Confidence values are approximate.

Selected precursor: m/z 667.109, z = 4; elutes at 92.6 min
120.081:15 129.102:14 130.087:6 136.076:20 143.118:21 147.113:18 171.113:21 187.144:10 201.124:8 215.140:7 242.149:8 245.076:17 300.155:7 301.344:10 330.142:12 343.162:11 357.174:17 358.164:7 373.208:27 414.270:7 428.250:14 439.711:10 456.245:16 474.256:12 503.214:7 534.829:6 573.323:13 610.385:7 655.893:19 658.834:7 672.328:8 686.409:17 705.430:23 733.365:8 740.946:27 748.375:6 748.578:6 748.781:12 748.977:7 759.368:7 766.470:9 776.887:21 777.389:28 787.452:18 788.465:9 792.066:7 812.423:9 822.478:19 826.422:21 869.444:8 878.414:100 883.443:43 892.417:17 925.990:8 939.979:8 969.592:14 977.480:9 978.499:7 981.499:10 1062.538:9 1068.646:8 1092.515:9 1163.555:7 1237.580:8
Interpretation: TARAEGFLGMYRGAAVNLTLVTPEK
Confidence: good
Mods: none; Bonds covered: 10 of 24; Source protein: Mitochondrial glutamate carrier 2 (Slc25a18, Q9DB41); Position in protein: 60-84; Protein's organism: Mus musculus; Precursor neutral mass: 2664.407 Da; Order not shown by the fragments: T1-F7, L8-A15, P23-E24
Annotation: 147.113 y1, 373.208 y3, 474.256 y4, 573.323 y5, 686.409 y6, 787.452 y7, 733.365 b7, 776.887 b15++, 826.422 b16++, 883.443 b17++, 939.979 b18++, 129.102 y1-H2O, 130.087 y1-NH3, 456.245 y4-H2O, 981.499 b19-H2O++, 242.149 int AAV, 428.250 int VNLT, 120.081 immonium F, 136.076 immonium Y, 777.389 b15++ isotope

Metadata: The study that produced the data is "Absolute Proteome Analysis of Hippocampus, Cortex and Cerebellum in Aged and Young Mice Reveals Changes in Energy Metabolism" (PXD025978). Sample species: Mus musculus. The sample: strain: C57BL/10J; extract: SDS lysate, MED FASP LysC and trypsin digest. Proteins were proteolysed with trypsin. Instrument: Q Exactive HF, HCD.